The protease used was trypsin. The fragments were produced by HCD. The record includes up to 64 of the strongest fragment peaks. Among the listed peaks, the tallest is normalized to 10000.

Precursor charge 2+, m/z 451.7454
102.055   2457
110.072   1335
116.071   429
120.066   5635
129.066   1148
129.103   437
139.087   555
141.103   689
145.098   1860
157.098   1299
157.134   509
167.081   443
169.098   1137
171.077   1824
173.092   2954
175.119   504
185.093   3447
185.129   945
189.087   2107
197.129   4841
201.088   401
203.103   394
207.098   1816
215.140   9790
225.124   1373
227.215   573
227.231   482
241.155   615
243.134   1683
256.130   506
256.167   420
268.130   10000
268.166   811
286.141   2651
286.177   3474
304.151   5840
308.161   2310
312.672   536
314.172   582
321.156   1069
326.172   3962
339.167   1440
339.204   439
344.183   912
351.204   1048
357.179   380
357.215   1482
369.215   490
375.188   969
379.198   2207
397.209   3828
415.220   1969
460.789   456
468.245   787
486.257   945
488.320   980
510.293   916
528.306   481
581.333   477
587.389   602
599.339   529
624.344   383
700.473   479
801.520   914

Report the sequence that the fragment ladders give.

The neutral mass calculated from the precursor m/z 451.7454 and charge 2+ is 901.476 Da.

y ions in order from the C-terminus, measured from water plus a proton (19.018):
y1 120.066: +101.048 = T
y2 207.098: +87.032 = S
y3 304.151: +97.053 = P
y4 375.188: +71.037 = A
Step from the final y ion to the whole peptide (MH+): 527.30 = residues not identified by this step

b ions in order from the N-terminus, measured from a proton (1.007):
b2 243.134: +242.127 = a gap that fits E + L/I, or K + N (order open)
b3 344.183: +101.049 = T
b4 415.220: +71.037 = A
b5 528.306: +113.086 = L/I
b6 599.339: +71.033 = A
The gap from the last b ion to the whole peptide (MH+, less water) is 285.13, which corresponds to a gap that fits E + R, or V + W (order open)

Putting the steps together: <gap 242.127>TALAPST. This is not a full sequence. Each L may be isoleucine.

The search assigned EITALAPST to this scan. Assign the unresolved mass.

EI accounts for the 242.127 gap (calc. 242.127).
The peptide's calculated mass is 901.476 Da.

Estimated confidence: 99%
Peak assignments: {"102.055": "a1", "120.066": "y1", "141.103": "internal AP-CO", "145.098": "internal TA-CO", "157.098": "internal PS-CO", "157.134": "internal AL-CO", "167.081": "internal PS-H2O", "169.098": "internal AP", "173.092": "internal TA", "185.093": "internal PS", "185.129": "internal AL", "189.087": "y2-H2O", "207.098": "y2", "215.140": "a2", "225.124": "b2-H2O", "243.134": "b2", "256.130": "internal APS", "256.167": "internal ALA", "268.166": "internal ITA-H2O", "286.141": "y3-H2O", "286.177": "internal ITA", "304.151": "y3", "326.172": "b3-H2O", "344.183": "b3", "357.179": "y4-H2O", "357.215": "internal TALA", "369.215": "internal LAPS", "375.188": "y4", "397.209": "b4-H2O", "415.220": "b4", "510.293": "b5-H2O", "528.306": "b5", "581.333": "b6-H2O", "599.339": "b6"}